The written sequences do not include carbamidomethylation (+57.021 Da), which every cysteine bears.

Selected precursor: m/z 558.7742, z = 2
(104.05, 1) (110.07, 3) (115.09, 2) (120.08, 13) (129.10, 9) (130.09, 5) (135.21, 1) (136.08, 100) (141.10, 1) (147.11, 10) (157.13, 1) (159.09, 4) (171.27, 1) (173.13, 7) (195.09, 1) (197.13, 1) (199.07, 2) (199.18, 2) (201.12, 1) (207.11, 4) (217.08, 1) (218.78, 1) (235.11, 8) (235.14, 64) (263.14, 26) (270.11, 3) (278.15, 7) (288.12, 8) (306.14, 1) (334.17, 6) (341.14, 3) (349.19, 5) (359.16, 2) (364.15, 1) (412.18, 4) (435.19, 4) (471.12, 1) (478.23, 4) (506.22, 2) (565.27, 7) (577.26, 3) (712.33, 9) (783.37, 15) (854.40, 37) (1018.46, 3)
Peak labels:
- y1, 147.11
- y2, 278.15
- y3, 349.19
- y4, 478.23
- y5, 565.27
- y6, 712.33
- y7, 783.37
- y8, 854.40
- b2, 263.14
- b3, 334.17
- y1-H2O, 129.10
- y1-NH3, 130.09
- a2, 235.14
- int SE-H2O, 199.07
- int YA-CO, 207.11
- int SE, 217.08
- int YA, 235.11
- int SEA-H2O, 270.11
- int SEA, 288.12
- int YAA, 306.14
- int FSE, 364.15
- int AFSE, 435.19
- immonium M, 104.05
- immonium F, 120.08
- immonium Y, 136.08
Proposed peptide: VYAAFSEAMK
Confidence in the match: 95%
Next best: VYAAYAEAMK (prob. 5%)
The fragments do not clearly separate these candidates.
Mods: none; Calculated mass: 1115.5321 Da; Share of listed intensity explained: 89%; Backbone bonds with an ion: 8 of 9; Stretches of unproven order: V1-Y2

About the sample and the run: Proteins were proteolysed with trypsin. Instrument of acquisition: Q Exactive. The peak lists were processed by MaxQuant, which moves fragments of known charge to their 1+ m/z.